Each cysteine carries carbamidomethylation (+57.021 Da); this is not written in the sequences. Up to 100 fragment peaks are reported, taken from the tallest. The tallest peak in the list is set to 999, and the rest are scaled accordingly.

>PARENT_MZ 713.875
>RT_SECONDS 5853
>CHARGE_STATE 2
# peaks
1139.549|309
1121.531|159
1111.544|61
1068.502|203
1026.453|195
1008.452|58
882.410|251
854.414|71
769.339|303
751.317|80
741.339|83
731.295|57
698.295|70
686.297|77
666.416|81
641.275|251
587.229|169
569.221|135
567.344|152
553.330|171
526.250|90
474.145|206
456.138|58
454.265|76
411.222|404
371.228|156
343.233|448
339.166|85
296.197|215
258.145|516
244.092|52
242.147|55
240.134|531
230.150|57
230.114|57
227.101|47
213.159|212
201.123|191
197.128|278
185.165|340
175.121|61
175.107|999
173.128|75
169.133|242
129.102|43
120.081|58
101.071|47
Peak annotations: int(PV-CO) 169.133 | a2 173.128 | y2 175.107 | int(LV-CO) 185.165 | int(PV) 197.128 | b2 201.123 | int(LV) 213.159 | a3 230.150 | b3-H2O 240.134 | int(GAL) 242.147 | int(DGA) 244.092 | b3 258.145 | int(PVV) 296.197 | a4 343.233 | b4 371.228 | int(PVVD) 411.222 | int(PVVDD) 526.250 | b6 567.344 | int(PVVDDD) 641.275 | b7 666.416 | b12-H2O 1121.531 | b12 1139.549
Putative peptide: ISGLPVVDDDGALVG
Chance of being right: 99%
Next best: none
Theoretical neutral mass: 1425.7351 Da; Matched intensity: 68%; Cleavages seen: 7 of 14; Measured neutral mass: 1425.735 Da; Stretches of unproven order: I1-S2, P5-V6, D8-A12, V14-G15

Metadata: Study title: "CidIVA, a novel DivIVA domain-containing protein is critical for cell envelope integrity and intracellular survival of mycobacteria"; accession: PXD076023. Conditions of this sample: organism: Mycobacterium smegmatis; material: cell lysate immunoprecipitate; treatment: anti-FLAG pull-down; time: 12 h growth. Proteins were subjected to digestion with trypsin. Instrument and fragmentation method: orbitrap, HCD.